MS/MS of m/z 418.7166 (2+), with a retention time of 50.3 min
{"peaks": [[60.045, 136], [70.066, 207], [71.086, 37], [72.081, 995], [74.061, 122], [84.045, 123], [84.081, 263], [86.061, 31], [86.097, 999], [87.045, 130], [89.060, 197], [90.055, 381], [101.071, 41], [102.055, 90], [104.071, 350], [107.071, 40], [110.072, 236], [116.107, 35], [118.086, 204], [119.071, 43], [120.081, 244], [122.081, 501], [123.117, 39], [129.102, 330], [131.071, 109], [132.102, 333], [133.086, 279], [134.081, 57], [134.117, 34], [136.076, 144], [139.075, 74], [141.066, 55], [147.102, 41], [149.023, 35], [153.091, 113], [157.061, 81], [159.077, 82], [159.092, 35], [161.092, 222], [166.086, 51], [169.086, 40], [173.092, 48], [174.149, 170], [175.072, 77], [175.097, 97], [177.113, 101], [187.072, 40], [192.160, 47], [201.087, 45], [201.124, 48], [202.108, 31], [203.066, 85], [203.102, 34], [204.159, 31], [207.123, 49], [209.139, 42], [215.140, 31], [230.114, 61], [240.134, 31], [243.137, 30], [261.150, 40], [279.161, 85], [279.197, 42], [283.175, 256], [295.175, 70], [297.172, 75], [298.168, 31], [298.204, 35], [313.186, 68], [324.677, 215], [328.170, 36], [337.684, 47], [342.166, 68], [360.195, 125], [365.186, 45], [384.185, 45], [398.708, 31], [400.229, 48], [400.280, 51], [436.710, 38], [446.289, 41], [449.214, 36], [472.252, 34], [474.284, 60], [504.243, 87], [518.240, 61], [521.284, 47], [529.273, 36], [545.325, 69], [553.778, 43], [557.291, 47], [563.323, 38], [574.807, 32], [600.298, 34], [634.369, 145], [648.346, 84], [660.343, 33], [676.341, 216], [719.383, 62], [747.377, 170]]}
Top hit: SDLRGFAA - almost certain
PTMs: none
Chemical formula: C36H57N11O12
Calculated mass: 835.4188 Da
Bonds covered: 6 of 7
Protein's organism: Homo sapiens
Measured neutral mass: 835.419 Da
Order not shown by the fragments: S1-D2
Peak annotations:
- imm L/I, 86.097
- y1, 90.055
- imm F, 120.081
- y2, 161.092
- b6, 676.341
- b7, 747.377
- y6, 634.369
- a1, 60.045
- b2, 203.066
- a6, 648.346
- a2, 175.072
- a7, 719.383
- int LRGF, 474.284
- y5, 521.284
- y4, 365.186
- b5, 529.273
- b4, 472.252

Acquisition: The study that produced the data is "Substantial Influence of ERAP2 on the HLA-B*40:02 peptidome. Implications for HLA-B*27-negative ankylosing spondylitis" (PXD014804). Species: Homo sapiens. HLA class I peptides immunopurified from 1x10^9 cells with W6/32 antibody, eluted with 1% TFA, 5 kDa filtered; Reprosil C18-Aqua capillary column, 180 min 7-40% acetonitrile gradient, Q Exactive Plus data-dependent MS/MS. Recorded for this sample: strain: HMy2.C1R transfected with HLA-B*40:02; material: B lymphoblastoid cells; extract: HLA class I-bound peptides (W6/32 immunoaffinity, acid elution). Note that the peptides were measured with no protease digestion. Precursor fragmentation: HCD.